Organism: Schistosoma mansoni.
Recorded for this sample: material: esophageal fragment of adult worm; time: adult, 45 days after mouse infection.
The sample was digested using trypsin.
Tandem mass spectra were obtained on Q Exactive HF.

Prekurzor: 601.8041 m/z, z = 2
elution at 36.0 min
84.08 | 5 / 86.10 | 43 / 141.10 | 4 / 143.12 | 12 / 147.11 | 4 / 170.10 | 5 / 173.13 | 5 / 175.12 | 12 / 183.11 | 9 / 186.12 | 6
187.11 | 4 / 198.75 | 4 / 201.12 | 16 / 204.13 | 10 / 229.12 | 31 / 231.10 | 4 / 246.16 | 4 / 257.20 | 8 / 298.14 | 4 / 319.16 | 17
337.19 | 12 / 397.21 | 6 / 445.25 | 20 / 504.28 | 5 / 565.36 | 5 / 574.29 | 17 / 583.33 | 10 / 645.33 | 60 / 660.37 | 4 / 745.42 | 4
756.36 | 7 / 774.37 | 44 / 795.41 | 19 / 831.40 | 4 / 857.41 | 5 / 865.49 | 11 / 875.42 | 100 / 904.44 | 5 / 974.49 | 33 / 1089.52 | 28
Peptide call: IDVTEAEAQAR, high
Molecular formula: C49H83N15O20 | Share of listed intensity explained: 70% | Bond coverage: 9 of 10 | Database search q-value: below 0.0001 | Protein: E1 ubiquitin-activating enzyme (A0A3Q0KRK3) | Organism: Schistosoma mansoni | Neutral mass: 1201.594 Da
Assigned peaks: 175.12 is y1; 246.16 is y2; 445.25 is y4; 574.29 is y5; 645.33 is y6; 774.37 is y7; 875.42 is y8; 974.49 is y9; 1089.52 is y10; 229.12 is b2; 756.36 is y7-H2O; 857.41 is y8-H2O; 201.12 is a2; 231.10 is TE internal; 86.10 is L/I immonium